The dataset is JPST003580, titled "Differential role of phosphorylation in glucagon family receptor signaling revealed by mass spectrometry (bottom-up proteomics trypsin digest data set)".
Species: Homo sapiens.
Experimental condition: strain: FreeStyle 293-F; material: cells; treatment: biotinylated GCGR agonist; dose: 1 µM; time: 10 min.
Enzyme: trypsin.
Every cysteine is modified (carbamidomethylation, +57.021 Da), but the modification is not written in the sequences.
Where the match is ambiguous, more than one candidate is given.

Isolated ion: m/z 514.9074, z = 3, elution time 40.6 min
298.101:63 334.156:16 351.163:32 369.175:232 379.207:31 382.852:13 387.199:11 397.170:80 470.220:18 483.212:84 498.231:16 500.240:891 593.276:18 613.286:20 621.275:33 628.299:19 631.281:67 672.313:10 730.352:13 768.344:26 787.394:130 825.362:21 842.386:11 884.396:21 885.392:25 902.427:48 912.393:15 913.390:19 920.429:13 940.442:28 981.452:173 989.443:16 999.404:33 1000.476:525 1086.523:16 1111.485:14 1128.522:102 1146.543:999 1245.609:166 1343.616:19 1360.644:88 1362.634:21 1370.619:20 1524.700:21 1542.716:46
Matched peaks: {"y3": 379.207, "y6": 787.394, "y7": 902.427, "y8^2": 500.240, "y9": 1146.543, "y10": 1245.609, "y11": 1360.644, "b3": 298.101, "b4": 397.170, "y5-H2O": 613.286, "y7-NH3": 885.392, "y8-H2O": 981.452, "y9-H2O": 1128.522, "y11-NH3": 1343.616, "y11-NH3^2": 672.313, "a4": 369.175, "int. PDRDH": 621.275, "int. PDRDHF": 768.344}
Top candidate: (pyro)-QADVFPDRDHFGR, very high, 99%
Modified residues: cyclisation to pyroglutamate on the N-terminus | Elemental formula: C68H95N21O21 | Calculated mass: 1541.7011 Da | Precursor error: -0.5 ppm | Intensity explained: 73% | Protein match: Methylcrotonoyl-CoA carboxylase beta chain, mitochondrial (MCCC2, Q9HCC0) | Position in protein: 181-193 | Order not fixed by the main ion series: Q1-A2, R8-H10, F11-R13